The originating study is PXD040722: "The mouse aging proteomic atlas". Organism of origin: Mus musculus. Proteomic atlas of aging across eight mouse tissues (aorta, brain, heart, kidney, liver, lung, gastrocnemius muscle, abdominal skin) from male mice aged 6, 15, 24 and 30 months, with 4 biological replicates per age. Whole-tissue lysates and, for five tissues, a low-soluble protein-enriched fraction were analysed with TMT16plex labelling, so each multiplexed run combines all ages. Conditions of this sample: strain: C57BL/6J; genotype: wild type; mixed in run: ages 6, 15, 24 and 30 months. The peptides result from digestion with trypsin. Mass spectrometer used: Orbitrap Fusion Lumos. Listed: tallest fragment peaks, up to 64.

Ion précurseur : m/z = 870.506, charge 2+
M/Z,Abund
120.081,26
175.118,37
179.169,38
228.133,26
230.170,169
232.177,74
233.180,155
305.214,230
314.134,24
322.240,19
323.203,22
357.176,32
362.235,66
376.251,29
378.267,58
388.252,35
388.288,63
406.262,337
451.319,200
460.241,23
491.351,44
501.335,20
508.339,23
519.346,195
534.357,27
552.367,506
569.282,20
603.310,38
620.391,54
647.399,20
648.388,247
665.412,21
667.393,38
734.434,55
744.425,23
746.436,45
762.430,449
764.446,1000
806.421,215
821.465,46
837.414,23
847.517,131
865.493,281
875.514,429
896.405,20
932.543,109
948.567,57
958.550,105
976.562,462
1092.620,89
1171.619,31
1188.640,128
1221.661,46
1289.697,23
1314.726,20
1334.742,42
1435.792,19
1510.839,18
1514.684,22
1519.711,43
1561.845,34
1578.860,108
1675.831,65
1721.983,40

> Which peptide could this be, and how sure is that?
(tmtpro)-TLENLTPDTK(tmtpro)
Confidence in the match: confident

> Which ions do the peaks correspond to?
y1 (451.319), y2 (552.367), y3 (667.393), y4 (764.446), y5 (865.493), y7 (1092.620), y8 (1221.661), y9 (1334.742), b1 (406.262), b2 (519.346), b3 (648.388), b4 (762.430), b5 (875.514), b6 (976.562), b8 (1188.640), b9 (1289.697), y2-H2O (534.357), y4-H2O (746.436), b2-H2O (501.335), b4-H2O (744.425), b6-H2O (958.550), b8-NH3 (1171.619), a1 (378.267), a2 (491.351), a3 (620.391), a4 (734.434), a5 (847.517), a6 (948.567), NL internal (228.133), TPD internal (314.134), LEN internal (357.176), tag ion (305.214)

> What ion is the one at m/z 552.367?
At m/z 552.367: y2, corresponding to the last 2 residues (TK), charge 1+.

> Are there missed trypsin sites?
Missed sites: 0.